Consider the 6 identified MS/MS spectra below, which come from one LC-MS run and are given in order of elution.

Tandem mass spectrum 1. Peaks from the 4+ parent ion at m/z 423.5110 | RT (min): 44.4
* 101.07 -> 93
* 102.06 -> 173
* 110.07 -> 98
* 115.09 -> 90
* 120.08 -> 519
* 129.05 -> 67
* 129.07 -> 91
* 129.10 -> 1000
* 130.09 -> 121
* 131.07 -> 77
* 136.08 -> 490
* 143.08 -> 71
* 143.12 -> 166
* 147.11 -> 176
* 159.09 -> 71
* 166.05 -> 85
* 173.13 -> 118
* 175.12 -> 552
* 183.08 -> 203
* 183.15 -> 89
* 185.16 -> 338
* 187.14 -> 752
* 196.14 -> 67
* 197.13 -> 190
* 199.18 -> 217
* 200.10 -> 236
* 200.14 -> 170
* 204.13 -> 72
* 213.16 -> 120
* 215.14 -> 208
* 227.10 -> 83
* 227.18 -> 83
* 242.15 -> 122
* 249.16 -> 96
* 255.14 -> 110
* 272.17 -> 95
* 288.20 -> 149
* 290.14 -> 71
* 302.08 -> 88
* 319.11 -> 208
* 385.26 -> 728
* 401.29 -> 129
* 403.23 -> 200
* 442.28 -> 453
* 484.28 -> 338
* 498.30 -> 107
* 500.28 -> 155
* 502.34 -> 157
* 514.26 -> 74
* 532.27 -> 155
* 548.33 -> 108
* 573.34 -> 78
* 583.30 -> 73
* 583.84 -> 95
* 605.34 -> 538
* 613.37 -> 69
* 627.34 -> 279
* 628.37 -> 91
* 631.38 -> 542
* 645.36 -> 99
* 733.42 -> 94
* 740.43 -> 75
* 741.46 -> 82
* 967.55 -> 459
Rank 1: AQILVAKPELKDPIR
Match probability: 99%
Modified residues: none
Chemical formula: C77H135N21O21
Protein match: Chromobox protein homolog 2 (CBX2, Q14781)
Residues: 147-161
Peak annotations:
* 101.07 -> 93 (Imm-Q)
* 102.06 -> 173 (Imm-E)
* 110.07 -> 98 (?)
* 115.09 -> 90 (?)
* 120.08 -> 519 (?)
* 129.05 -> 67 (?)
* 129.07 -> 91 (?)
* 129.10 -> 1000 (?)
* 130.09 -> 121 (?)
* 131.07 -> 77 (?)
* 136.08 -> 490 (?)
* 143.08 -> 71 (?)
* 143.12 -> 166 (?)
* 147.11 -> 176 (?)
* 159.09 -> 71 (?)
* 166.05 -> 85 (?)
* 173.13 -> 118 (?)
* 175.12 -> 552 (y1)
* 183.08 -> 203 (b2-NH3)
* 183.15 -> 89 (?)
* 185.16 -> 338 (?)
* 187.14 -> 752 (?)
* 196.14 -> 67 (?)
* 197.13 -> 190 (?)
* 199.18 -> 217 (?)
* 200.10 -> 236 (b2)
* 200.14 -> 170 (?)
* 204.13 -> 72 (?)
* 213.16 -> 120 (?)
* 215.14 -> 208 (?)
* 227.10 -> 83 (?)
* 227.18 -> 83 (?)
* 242.15 -> 122 (?)
* 249.16 -> 96 (?)
* 255.14 -> 110 (?)
* 272.17 -> 95 (?)
* 288.20 -> 149 (y2)
* 290.14 -> 71 (?)
* 302.08 -> 88 (?)
* 319.11 -> 208 (?)
* 385.26 -> 728 (y3)
* 401.29 -> 129 (?)
* 403.23 -> 200 (?)
* 442.28 -> 453 (?)
* 484.28 -> 338 (y8^2+)
* 498.30 -> 107 (?)
* 500.28 -> 155 (y4)
* 502.34 -> 157 (?)
* 514.26 -> 74 (?)
* 532.27 -> 155 (?)
* 548.33 -> 108 (y9^2+)
* 573.34 -> 78 (?)
* 583.30 -> 73 (PELKD internal)
* 583.84 -> 95 (y10^2+)
* 605.34 -> 538 (?)
* 613.37 -> 69 (?)
* 627.34 -> 279 (?)
* 628.37 -> 91 (y5)
* 631.38 -> 542 (?)
* 645.36 -> 99 (?)
* 733.42 -> 94 (?)
* 740.43 -> 75 (?)
* 741.46 -> 82 (y6)
* 967.55 -> 459 (y8)

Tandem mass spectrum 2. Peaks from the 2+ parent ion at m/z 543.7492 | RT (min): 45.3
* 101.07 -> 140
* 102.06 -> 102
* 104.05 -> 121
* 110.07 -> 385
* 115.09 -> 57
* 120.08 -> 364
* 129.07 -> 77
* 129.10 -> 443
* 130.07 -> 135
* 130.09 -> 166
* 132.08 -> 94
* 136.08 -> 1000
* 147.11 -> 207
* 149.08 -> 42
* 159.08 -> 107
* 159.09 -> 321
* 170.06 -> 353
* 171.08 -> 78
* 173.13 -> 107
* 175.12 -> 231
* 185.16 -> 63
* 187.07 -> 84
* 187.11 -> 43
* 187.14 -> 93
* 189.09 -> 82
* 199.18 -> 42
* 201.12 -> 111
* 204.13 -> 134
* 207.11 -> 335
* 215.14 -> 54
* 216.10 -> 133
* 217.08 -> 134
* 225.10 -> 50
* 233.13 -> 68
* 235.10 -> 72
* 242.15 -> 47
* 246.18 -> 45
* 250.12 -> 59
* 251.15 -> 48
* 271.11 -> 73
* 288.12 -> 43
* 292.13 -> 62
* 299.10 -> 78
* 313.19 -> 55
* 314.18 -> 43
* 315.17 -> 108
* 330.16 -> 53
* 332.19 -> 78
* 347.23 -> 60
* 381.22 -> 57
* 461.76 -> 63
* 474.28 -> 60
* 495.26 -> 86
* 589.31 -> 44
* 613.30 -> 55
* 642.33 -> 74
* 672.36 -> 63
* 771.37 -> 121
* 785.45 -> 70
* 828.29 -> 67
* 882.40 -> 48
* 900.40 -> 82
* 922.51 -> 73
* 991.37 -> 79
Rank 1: WEEFYQGK
Match probability: 99%
Modified residues: none
Chemical formula: C52H67N11O15
Protein match: Bromodomain adjacent to zinc finger domain protein 2A (BAZ2A, Q9UIF9)
Residues: 1894-1901
Peak annotations:
* 101.07 -> 140 (Imm-Q)
* 102.06 -> 102 (Imm-E)
* 104.05 -> 121 (?)
* 110.07 -> 385 (?)
* 115.09 -> 57 (?)
* 120.08 -> 364 (Imm-F)
* 129.07 -> 77 (?)
* 129.10 -> 443 (y1-H2O)
* 130.07 -> 135 (?)
* 130.09 -> 166 (y1-NH3)
* 132.08 -> 94 (?)
* 136.08 -> 1000 (Imm-Y)
* 147.11 -> 207 (y1)
* 149.08 -> 42 (?)
* 159.08 -> 107 (?)
* 159.09 -> 321 (Imm-W)
* 170.06 -> 353 (?)
* 171.08 -> 78 (?)
* 173.13 -> 107 (?)
* 175.12 -> 231 (?)
* 185.16 -> 63 (?)
* 187.07 -> 84 (?)
* 187.11 -> 43 (y2-NH3)
* 187.14 -> 93 (?)
* 189.09 -> 82 (?)
* 199.18 -> 42 (?)
* 201.12 -> 111 (?)
* 204.13 -> 134 (y2)
* 207.11 -> 335 (?)
* 215.14 -> 54 (?)
* 216.10 -> 133 (?)
* 217.08 -> 134 (?)
* 225.10 -> 50 (?)
* 233.13 -> 68 (?)
* 235.10 -> 72 (?)
* 242.15 -> 47 (?)
* 246.18 -> 45 (?)
* 250.12 -> 59 (?)
* 251.15 -> 48 (?)
* 271.11 -> 73 (?)
* 288.12 -> 43 (?)
* 292.13 -> 62 (?)
* 299.10 -> 78 (?)
* 313.19 -> 55 (?)
* 314.18 -> 43 (y3-H2O)
* 315.17 -> 108 (y3-NH3)
* 330.16 -> 53 (?)
* 332.19 -> 78 (y3)
* 347.23 -> 60 (?)
* 381.22 -> 57 (?)
* 461.76 -> 63 (?)
* 474.28 -> 60 (?)
* 495.26 -> 86 (y4)
* 589.31 -> 44 (?)
* 613.30 -> 55 (?)
* 642.33 -> 74 (y5)
* 672.36 -> 63 (?)
* 771.37 -> 121 (y6)
* 785.45 -> 70 (?)
* 828.29 -> 67 (?)
* 882.40 -> 48 (y7-H2O)
* 900.40 -> 82 (y7)
* 922.51 -> 73 (?)
* 991.37 -> 79 (?)

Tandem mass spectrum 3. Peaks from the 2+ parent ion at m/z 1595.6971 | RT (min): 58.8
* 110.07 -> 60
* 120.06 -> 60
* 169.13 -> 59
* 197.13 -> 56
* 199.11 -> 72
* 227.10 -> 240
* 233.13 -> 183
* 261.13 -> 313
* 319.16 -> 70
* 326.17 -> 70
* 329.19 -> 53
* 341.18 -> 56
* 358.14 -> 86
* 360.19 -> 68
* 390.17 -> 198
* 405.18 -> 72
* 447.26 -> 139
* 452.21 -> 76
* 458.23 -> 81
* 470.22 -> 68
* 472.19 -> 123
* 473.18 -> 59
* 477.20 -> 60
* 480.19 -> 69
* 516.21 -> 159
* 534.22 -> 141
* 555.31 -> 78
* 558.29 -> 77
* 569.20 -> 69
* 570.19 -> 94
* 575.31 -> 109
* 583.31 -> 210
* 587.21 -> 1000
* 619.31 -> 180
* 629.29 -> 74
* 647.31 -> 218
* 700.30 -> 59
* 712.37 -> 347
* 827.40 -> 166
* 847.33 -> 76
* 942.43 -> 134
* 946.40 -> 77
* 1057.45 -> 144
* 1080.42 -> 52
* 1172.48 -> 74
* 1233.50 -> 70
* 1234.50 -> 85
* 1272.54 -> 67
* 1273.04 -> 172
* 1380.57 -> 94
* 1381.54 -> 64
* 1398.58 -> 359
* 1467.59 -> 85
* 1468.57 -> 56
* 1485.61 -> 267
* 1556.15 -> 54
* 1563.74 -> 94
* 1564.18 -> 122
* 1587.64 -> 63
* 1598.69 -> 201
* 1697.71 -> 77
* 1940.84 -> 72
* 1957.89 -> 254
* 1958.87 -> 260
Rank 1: M(+15.99)LESGLPEMNDPYVLSPEDDDDHQKDGK
Match probability: 99%
Modified residues: oxidation on M1
Chemical formula: C133H204N34O53S2
Protein match: Zinc finger protein 384 (ZNF384, Q8TF68)
Residues: 199-226
Peak annotations:
* 110.07 -> 60 (Imm-H)
* 120.06 -> 60 (?)
* 169.13 -> 59 (?)
* 197.13 -> 56 (b2-CH4SO)
* 199.11 -> 72 (PE-CO internal)
* 227.10 -> 240 (PE internal)
* 233.13 -> 183 (a2)
* 261.13 -> 313 (b2)
* 319.16 -> 70 (y3)
* 326.17 -> 70 (b3-CH4SO)
* 329.19 -> 53 (?)
* 341.18 -> 56 (?)
* 358.14 -> 86 (PEM internal)
* 360.19 -> 68 (PYV internal)
* 390.17 -> 198 (b3)
* 405.18 -> 72 (?)
* 447.26 -> 139 (y4)
* 452.21 -> 76 (?)
* 458.23 -> 81 (?)
* 470.22 -> 68 (b5-CH4SO)
* 472.19 -> 123 (PEMN internal)
* 473.18 -> 59 (?)
* 477.20 -> 60 (b4)
* 480.19 -> 69 (?)
* 516.21 -> 159 (b5-H2O)
* 534.22 -> 141 (b5)
* 555.31 -> 78 (?)
* 558.29 -> 77 (y5-NH3)
* 569.20 -> 69 (?)
* 570.19 -> 94 (?)
* 575.31 -> 109 (y5)
* 583.31 -> 210 (b6-CH4SO)
* 587.21 -> 1000 (PEMND internal)
* 619.31 -> 180 (a6)
* 629.29 -> 74 (b6-H2O)
* 647.31 -> 218 (b6)
* 700.30 -> 59 (?)
* 712.37 -> 347 (y6)
* 827.40 -> 166 (y7)
* 847.33 -> 76 (?)
* 942.43 -> 134 (y8)
* 946.40 -> 77 (?)
* 1057.45 -> 144 (y9)
* 1080.42 -> 52 (?)
* 1172.48 -> 74 (y10)
* 1233.50 -> 70 (b11)
* 1234.50 -> 85 (b11 isotope)
* 1272.54 -> 67 (y22^2+)
* 1273.04 -> 172 (y22^2+ isotope)
* 1380.57 -> 94 (y12-H2O)
* 1381.54 -> 64 (y12-NH3)
* 1398.58 -> 359 (y12)
* 1467.59 -> 85 (y13-H2O)
* 1468.57 -> 56 (y13-NH3)
* 1485.61 -> 267 (y13)
* 1556.15 -> 54 (?)
* 1563.74 -> 94 (?)
* 1564.18 -> 122 (?)
* 1587.64 -> 63 (?)
* 1598.69 -> 201 (y14)
* 1697.71 -> 77 (?)
* 1940.84 -> 72 (y17-NH3)
* 1957.89 -> 254 (y17)
* 1958.87 -> 260 (?)

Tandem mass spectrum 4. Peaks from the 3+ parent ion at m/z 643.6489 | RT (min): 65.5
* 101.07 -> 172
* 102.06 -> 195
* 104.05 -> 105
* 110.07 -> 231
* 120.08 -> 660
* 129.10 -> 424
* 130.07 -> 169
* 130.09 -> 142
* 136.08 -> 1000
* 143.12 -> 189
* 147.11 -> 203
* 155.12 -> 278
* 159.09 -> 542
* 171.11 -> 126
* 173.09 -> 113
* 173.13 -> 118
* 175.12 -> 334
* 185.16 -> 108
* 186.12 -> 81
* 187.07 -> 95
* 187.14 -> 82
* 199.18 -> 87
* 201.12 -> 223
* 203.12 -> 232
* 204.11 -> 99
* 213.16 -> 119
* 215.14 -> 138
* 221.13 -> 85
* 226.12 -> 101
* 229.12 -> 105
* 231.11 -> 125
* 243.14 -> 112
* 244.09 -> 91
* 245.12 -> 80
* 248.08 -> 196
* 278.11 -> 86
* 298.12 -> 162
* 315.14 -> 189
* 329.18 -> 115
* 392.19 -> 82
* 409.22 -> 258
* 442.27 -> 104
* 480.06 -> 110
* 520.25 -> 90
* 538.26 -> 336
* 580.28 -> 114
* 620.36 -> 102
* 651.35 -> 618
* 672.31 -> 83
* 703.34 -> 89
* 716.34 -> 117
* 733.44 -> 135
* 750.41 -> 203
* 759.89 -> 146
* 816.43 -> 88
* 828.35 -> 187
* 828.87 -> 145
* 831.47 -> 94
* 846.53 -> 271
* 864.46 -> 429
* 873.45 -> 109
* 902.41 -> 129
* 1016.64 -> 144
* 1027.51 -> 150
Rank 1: VMNKDQWYNVLEFSR
Match probability: 99%
Modified residues: none
Chemical formula: C87H129N23O25S
Protein match: DCN1-like protein 5 (DCUN1D5, Q9BTE7)
Residues: 191-205
Peak annotations:
* 101.07 -> 172 (Imm-Q)
* 102.06 -> 195 (Imm-E)
* 104.05 -> 105 (Imm-M)
* 110.07 -> 231 (?)
* 120.08 -> 660 (Imm-F)
* 129.10 -> 424 (?)
* 130.07 -> 169 (?)
* 130.09 -> 142 (?)
* 136.08 -> 1000 (Imm-Y)
* 143.12 -> 189 (?)
* 147.11 -> 203 (?)
* 155.12 -> 278 (?)
* 159.09 -> 542 (Imm-W)
* 171.11 -> 126 (?)
* 173.09 -> 113 (?)
* 173.13 -> 118 (?)
* 175.12 -> 334 (y1)
* 185.16 -> 108 (VL-CO internal)
* 186.12 -> 81 (?)
* 187.07 -> 95 (?)
* 187.14 -> 82 (?)
* 199.18 -> 87 (?)
* 201.12 -> 223 (?)
* 203.12 -> 232 (a2)
* 204.11 -> 99 (?)
* 213.16 -> 119 (VL internal)
* 215.14 -> 138 (LE-CO internal)
* 221.13 -> 85 (?)
* 226.12 -> 101 (?)
* 229.12 -> 105 (?)
* 231.11 -> 125 (b2)
* 243.14 -> 112 (LE internal)
* 244.09 -> 91 (DQ internal)
* 245.12 -> 80 (y2-NH3)
* 248.08 -> 196 (?)
* 278.11 -> 86 (YN internal)
* 298.12 -> 162 (?)
* 315.14 -> 189 (QW internal)
* 329.18 -> 115 (?)
* 392.19 -> 82 (y3-NH3)
* 409.22 -> 258 (y3)
* 442.27 -> 104 (?)
* 480.06 -> 110 (?)
* 520.25 -> 90 (y4-H2O)
* 538.26 -> 336 (y4)
* 580.28 -> 114 (?)
* 620.36 -> 102 (?)
* 651.35 -> 618 (y5)
* 672.31 -> 83 (?)
* 703.34 -> 89 (?)
* 716.34 -> 117 (b6)
* 733.44 -> 135 (?)
* 750.41 -> 203 (y6)
* 759.89 -> 146 (?)
* 816.43 -> 88 (?)
* 828.35 -> 187 (?)
* 828.87 -> 145 (?)
* 831.47 -> 94 (?)
* 846.53 -> 271 (?)
* 864.46 -> 429 (y7)
* 873.45 -> 109 (?)
* 902.41 -> 129 (b7)
* 1016.64 -> 144 (?)
* 1027.51 -> 150 (y8)

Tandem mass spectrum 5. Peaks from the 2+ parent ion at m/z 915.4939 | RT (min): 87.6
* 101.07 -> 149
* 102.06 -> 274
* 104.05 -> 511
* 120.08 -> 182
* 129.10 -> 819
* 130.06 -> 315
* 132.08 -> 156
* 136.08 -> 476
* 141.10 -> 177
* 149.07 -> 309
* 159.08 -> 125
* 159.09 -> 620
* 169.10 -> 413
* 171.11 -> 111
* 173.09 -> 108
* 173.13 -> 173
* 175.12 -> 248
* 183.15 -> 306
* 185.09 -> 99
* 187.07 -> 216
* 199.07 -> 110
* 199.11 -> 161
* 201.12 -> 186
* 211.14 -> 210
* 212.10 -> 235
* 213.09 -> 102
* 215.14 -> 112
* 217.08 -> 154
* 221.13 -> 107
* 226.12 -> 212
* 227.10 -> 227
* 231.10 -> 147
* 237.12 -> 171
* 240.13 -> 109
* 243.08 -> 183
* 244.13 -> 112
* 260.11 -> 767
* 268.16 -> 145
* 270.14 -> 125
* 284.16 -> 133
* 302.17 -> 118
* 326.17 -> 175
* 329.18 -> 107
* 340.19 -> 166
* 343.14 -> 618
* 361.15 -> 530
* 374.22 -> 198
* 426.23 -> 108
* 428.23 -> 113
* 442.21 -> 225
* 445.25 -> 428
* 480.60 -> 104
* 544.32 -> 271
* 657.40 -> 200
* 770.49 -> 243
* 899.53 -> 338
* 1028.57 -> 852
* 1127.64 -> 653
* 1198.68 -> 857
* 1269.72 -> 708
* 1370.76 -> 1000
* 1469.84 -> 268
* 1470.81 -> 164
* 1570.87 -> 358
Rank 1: MQTVTAAVEELLVAAQR
Match probability: 99%
Modified residues: none
Chemical formula: C78H136N22O26S
Protein match: Growth arrest and DNA damage-inducible protein GADD45 beta (GADD45B, O75293)
Residues: 16-32
Peak annotations:
* 101.07 -> 149 (Imm-Q)
* 102.06 -> 274 (Imm-E)
* 104.05 -> 511 (Imm-M)
* 120.08 -> 182 (?)
* 129.10 -> 819 (?)
* 130.06 -> 315 (?)
* 132.08 -> 156 (?)
* 136.08 -> 476 (?)
* 141.10 -> 177 (?)
* 149.07 -> 309 (?)
* 159.08 -> 125 (?)
* 159.09 -> 620 (?)
* 169.10 -> 413 (?)
* 171.11 -> 111 (AV internal)
* 173.09 -> 108 (TA internal)
* 173.13 -> 173 (TV-CO internal)
* 175.12 -> 248 (y1)
* 183.15 -> 306 (?)
* 185.09 -> 99 (?)
* 187.07 -> 216 (?)
* 199.07 -> 110 (?)
* 199.11 -> 161 (?)
* 201.12 -> 186 (TV internal)
* 211.14 -> 210 (?)
* 212.10 -> 235 (?)
* 213.09 -> 102 (?)
* 215.14 -> 112 (?)
* 217.08 -> 154 (?)
* 221.13 -> 107 (?)
* 226.12 -> 212 (TAA-H2O internal)
* 227.10 -> 227 (?)
* 231.10 -> 147 (?)
* 237.12 -> 171 (?)
* 240.13 -> 109 (?)
* 243.08 -> 183 (b2-NH3)
* 244.13 -> 112 (TAA internal)
* 260.11 -> 767 (b2)
* 268.16 -> 145 (?)
* 270.14 -> 125 (?)
* 284.16 -> 133 (TVT-H2O internal)
* 302.17 -> 118 (TVT internal)
* 326.17 -> 175 (?)
* 329.18 -> 107 (QTV internal)
* 340.19 -> 166 (?)
* 343.14 -> 618 (b3-H2O)
* 361.15 -> 530 (b3)
* 374.22 -> 198 (y3)
* 426.23 -> 108 (?)
* 428.23 -> 113 (y4-NH3)
* 442.21 -> 225 (b4-H2O)
* 445.25 -> 428 (y4)
* 480.60 -> 104 (?)
* 544.32 -> 271 (y5)
* 657.40 -> 200 (y6)
* 770.49 -> 243 (y7)
* 899.53 -> 338 (y8)
* 1028.57 -> 852 (y9)
* 1127.64 -> 653 (y10)
* 1198.68 -> 857 (y11)
* 1269.72 -> 708 (y12)
* 1370.76 -> 1000 (y13)
* 1469.84 -> 268 (y14)
* 1470.81 -> 164 (?)
* 1570.87 -> 358 (y15)

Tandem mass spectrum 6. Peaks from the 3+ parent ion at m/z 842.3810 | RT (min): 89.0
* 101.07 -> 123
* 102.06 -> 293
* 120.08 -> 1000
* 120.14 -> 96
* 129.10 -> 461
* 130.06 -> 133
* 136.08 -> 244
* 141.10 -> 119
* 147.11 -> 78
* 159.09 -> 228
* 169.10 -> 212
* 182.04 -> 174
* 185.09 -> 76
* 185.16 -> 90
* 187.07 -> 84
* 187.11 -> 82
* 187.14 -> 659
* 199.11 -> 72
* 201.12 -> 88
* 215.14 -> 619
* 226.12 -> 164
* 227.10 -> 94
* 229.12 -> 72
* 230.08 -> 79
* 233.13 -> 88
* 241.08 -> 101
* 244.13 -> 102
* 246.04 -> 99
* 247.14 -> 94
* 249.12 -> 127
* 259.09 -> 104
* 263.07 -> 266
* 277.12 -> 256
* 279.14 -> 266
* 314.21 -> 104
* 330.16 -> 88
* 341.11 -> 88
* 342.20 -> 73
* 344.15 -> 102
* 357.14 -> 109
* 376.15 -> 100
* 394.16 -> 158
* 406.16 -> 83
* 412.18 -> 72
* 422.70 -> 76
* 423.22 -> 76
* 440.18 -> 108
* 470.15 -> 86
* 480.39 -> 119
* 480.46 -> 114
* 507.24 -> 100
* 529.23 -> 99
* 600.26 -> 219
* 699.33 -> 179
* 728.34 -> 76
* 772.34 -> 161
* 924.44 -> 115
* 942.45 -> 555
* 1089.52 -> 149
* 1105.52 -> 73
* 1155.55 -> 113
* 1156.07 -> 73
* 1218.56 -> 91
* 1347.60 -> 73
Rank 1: DKPSGDTAAVFEEGGDVDDLLDM(+15.99)I
Match probability: 90%
Modified residues: oxidation on M23
Chemical formula: C106H165N25O44S
Protein match: X-ray repair cross-complementing protein 5 (XRCC5, P13010)
Residues: 709-732
Peak annotations:
* 101.07 -> 123 (?)
* 102.06 -> 293 (Imm-E)
* 120.08 -> 1000 (Imm-F)
* 120.14 -> 96 (?)
* 129.10 -> 461 (?)
* 130.06 -> 133 (?)
* 136.08 -> 244 (?)
* 141.10 -> 119 (?)
* 147.11 -> 78 (?)
* 159.09 -> 228 (?)
* 169.10 -> 212 (?)
* 182.04 -> 174 (?)
* 185.09 -> 76 (?)
* 185.16 -> 90 (?)
* 187.07 -> 84 (?)
* 187.11 -> 82 (?)
* 187.14 -> 659 (?)
* 199.11 -> 72 (?)
* 201.12 -> 88 (?)
* 215.14 -> 619 (y2-CH4SO)
* 226.12 -> 164 (b2-H2O)
* 227.10 -> 94 (b2-NH3)
* 229.12 -> 72 (?)
* 230.08 -> 79 (GGD internal)
* 233.13 -> 88 (?)
* 241.08 -> 101 (?)
* 244.13 -> 102 (b2)
* 246.04 -> 99 (?)
* 247.14 -> 94 (?)
* 249.12 -> 127 (?)
* 259.09 -> 104 (?)
* 263.07 -> 266 (?)
* 277.12 -> 256 (?)
* 279.14 -> 266 (y2)
* 314.21 -> 104 (?)
* 330.16 -> 88 (y3-CH4SO)
* 341.11 -> 88 (?)
* 342.20 -> 73 (DLL internal)
* 344.15 -> 102 (DDL internal)
* 357.14 -> 109 (PSGD internal)
* 376.15 -> 100 (y3-H2O)
* 394.16 -> 158 (y3)
* 406.16 -> 83 (FEE internal)
* 412.18 -> 72 (?)
* 422.70 -> 76 (?)
* 423.22 -> 76 (?)
* 440.18 -> 108 (?)
* 470.15 -> 86 (?)
* 480.39 -> 119 (?)
* 480.46 -> 114 (?)
* 507.24 -> 100 (y4)
* 529.23 -> 99 (PSGDTA internal)
* 600.26 -> 219 (b6)
* 699.33 -> 179 (?)
* 728.34 -> 76 (?)
* 772.34 -> 161 (b8)
* 924.44 -> 115 (b10-H2O)
* 942.45 -> 555 (b10)
* 1089.52 -> 149 (b11)
* 1105.52 -> 73 (?)
* 1155.55 -> 113 (?)
* 1156.07 -> 73 (?)
* 1218.56 -> 91 (b12)
* 1347.60 -> 73 (b13)

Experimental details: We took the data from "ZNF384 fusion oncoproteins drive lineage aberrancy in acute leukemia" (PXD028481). Sample source (organism): Homo sapiens. Digested with trypsin. Tandem mass spectra were obtained on Q Exactive by means of HCD fragmentation.